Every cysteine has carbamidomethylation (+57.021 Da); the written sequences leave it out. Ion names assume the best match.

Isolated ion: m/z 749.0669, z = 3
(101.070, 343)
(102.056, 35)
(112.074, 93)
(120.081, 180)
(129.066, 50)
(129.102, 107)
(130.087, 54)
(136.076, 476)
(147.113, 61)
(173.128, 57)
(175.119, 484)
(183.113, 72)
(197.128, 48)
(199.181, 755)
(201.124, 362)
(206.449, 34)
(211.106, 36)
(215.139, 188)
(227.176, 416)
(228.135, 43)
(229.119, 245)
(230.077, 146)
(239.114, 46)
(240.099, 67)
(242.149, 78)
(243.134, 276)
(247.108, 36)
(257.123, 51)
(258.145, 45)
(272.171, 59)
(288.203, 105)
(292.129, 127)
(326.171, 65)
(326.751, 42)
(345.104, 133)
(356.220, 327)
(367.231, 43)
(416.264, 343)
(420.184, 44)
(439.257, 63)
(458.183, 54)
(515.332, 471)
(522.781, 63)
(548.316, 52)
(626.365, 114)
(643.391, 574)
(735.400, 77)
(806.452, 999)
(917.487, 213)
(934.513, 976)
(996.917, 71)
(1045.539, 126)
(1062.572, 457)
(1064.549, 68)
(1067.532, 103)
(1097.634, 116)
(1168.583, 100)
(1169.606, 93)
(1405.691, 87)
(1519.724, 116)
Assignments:
- y1 +R, 175.119
- y2 +I, 288.203
- y3 +Q, 416.264
- y4 +V, 515.332
- y5 +Q, 643.391
- y6 +Y, 806.452
- y7 +Q, 934.513
- y8 +Q, 1062.572
- b2 +II, 227.176
- b3 +E, 356.220
- y5-NH3, 626.365
- y7-NH3, 917.487
- y8-NH3, 1045.539
- a2, 199.181
- internal LT-H2O, 197.128
- internal DL-CO, 201.124
- internal LT, 215.139
- internal QV, 228.135
- internal DL, 229.119
- internal ND, 230.077
- internal LQ, 242.149
- internal IE, 243.134
- internal QQ, 257.123
- internal TGV, 258.145
- internal QY, 292.129
- internal NDD, 345.104
- Q immonium, 101.070
- E immonium, 102.056
- Y immonium, 136.076
Ranked matches:
1. IIELTGVNDDLQQYQVQIR (99%)
Molecular formula: C98H161N27O33 | Calculated mass: 2244.1750 Da | Bond coverage: 10 of 18 | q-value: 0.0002 | Protein: Uncharacterized protein (TPE_0320, S6A2M9) | Position in protein: 877-895 | Order taken from the database: L4-L11

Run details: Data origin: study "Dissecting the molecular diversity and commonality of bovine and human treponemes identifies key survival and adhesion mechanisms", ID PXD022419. Experimental condition: organism: Treponema pedis; material: cell pellet. Protease: trypsin. Source instrument: Q Exactive.